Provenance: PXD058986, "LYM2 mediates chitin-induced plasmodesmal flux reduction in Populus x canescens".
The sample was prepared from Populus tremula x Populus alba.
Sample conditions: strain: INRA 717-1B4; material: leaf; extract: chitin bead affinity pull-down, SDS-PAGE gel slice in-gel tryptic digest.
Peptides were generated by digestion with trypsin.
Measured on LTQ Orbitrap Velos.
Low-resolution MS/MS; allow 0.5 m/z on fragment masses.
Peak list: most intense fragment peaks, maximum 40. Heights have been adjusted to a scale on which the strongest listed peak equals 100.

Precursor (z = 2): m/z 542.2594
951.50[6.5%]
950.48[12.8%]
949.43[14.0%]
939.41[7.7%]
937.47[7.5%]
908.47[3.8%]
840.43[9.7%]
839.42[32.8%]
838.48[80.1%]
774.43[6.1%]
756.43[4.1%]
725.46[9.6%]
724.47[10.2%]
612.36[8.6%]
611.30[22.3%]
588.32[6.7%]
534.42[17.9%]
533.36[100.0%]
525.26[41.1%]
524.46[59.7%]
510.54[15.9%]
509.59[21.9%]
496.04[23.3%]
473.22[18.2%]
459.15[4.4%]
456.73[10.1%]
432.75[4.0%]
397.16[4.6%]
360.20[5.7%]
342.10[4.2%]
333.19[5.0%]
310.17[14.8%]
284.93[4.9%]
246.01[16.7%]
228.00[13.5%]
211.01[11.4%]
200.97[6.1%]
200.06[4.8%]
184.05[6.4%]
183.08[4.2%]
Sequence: (+57.02)-STNLDWYK
Estimated confidence: 0.85
Modified residues: carbamidomethylation on the N-terminus
Chemical formula: C49H70N12O16
Theoretical neutral mass: 1082.5033 Da
Cleavages seen: 7 of 7
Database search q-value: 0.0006
Neutral mass: 1082.504 Da
Order taken from the database: none
Annotated peaks:
- 310.17: y(2)
- 496.04: y(3)
- 611.30: y(4)
- 724.47: y(5)
- 838.48: y(6)
- 939.41: y(7)
- 246.01: b(2)
- 360.20: b(3)
- 473.22: b(4)
- 588.32: b(5)
- 774.43: b(6)
- 937.47: b(7)
- 228.00: b(2)-H2O
- 342.10: b(3)-H2O
- 756.43: b(6)-H2O
- 533.36: p-H2O++
- 612.36: y(4) M+1
- 839.42: y(6) M+1